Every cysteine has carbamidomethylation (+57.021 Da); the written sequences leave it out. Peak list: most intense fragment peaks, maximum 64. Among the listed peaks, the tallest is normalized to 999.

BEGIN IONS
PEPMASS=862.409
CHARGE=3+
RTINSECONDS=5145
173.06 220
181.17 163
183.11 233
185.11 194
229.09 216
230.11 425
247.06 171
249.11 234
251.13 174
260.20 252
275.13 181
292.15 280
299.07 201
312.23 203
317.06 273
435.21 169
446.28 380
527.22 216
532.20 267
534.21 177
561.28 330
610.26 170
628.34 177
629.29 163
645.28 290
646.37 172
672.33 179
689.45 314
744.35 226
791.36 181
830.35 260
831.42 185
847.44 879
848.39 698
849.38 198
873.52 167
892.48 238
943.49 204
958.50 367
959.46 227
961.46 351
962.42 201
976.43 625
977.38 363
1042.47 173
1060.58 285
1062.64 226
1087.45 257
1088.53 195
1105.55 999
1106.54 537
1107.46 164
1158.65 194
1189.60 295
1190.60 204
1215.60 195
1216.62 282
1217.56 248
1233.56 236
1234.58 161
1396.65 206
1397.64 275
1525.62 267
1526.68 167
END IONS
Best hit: DGGSPITGYLVEYQEEGTQDWIK
Estimated confidence: 99%
Calculated mass: 2584.1969 Da; Share of listed intensity explained: 62%; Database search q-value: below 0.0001; Protein match: Titin (TTN, Q8WZ42); Species: Homo sapiens; Order not fixed by the main ion series: D1-G2, P5-I6, G8-L10, G17-T18, I22-K23
Assigned peaks:
* 173.06 = b2
* 230.11 = b3
* 260.20 = y2
* 299.07 = b4-18
* 317.06 = b4
* 446.28 = y3
* 527.22 = b6
* 561.28 = y4
* 610.26 = b7-18
* 628.34 = b7
* 672.33 = y5-17
* 689.45 = y5
* 830.35 = b9-18 or y7-17
* 847.44 = y7
* 943.49 = b10-18
* 958.50 = y8-18
* 961.46 = b10
* 962.42 = b10 M+1
* 976.43 = y8
* 977.38 = y8 M+1
* 1060.58 = b11
* 1087.45 = y9-18
* 1105.55 = y9
* 1106.54 = y9 M+1
* 1189.60 = b12
* 1190.60 = b12 M+1
* 1215.60 = y10-18
* 1216.62 = y10-17
* 1217.56 = y10-17 M+1
* 1233.56 = y10
* 1234.58 = y10 M+1
* 1396.65 = y11
* 1525.62 = y12
* 1526.68 = y12 M+1

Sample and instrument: This sample is of Homo sapiens origin. The sample: material: skeletal muscle biopsy; clinical group: healthy (no neuromuscular disorder); extract: whole tissue protein lysate, tryptic digest. The protein sample was treated with trypsin for digestion. Spectra from Orbitrap Fusion Lumos, fragmentation method HCD. Fragments were measured at unit resolution, so match them within 0.5 m/z.